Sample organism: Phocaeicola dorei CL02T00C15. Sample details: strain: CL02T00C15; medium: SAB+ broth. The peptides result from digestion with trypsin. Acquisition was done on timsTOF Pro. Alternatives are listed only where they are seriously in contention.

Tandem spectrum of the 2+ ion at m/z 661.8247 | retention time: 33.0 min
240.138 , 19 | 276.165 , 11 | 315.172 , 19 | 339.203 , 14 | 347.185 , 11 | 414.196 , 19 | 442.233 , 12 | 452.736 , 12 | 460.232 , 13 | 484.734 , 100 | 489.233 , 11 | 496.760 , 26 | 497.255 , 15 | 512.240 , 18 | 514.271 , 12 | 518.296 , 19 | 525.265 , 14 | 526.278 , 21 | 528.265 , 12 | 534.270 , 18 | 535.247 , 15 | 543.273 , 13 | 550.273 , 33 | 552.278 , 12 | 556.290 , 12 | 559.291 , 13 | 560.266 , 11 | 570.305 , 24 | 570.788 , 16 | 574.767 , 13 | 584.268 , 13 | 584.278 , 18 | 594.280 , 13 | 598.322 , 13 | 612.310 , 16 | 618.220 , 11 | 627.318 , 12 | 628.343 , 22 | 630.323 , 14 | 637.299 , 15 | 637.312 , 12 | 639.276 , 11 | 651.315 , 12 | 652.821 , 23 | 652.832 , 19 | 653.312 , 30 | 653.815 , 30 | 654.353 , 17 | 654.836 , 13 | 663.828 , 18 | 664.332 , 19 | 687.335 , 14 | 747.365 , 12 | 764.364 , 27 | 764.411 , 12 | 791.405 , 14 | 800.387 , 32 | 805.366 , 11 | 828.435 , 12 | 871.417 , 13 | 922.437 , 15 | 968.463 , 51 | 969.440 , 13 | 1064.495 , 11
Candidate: KMEAVMDIETR [fairly high, 90%]
Molecular formula: C54H95N15O19S2; Error: -1.6 ppm; Matched intensity: 16%; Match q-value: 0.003; Neutral mass: 1321.635 Da; Order taken from the database: K1-V5, M6-D7, I8-E9
Assigned peaks: 653.815 is prec-NH3²⁺ M+1, 653.312 is prec-NH3²⁺, 764.364 is y6, 652.821 is prec-H2O²⁺, 518.296 is y4, 574.767 is b10²⁺, 559.291 is b5, 276.165 is y2, 805.366 is b7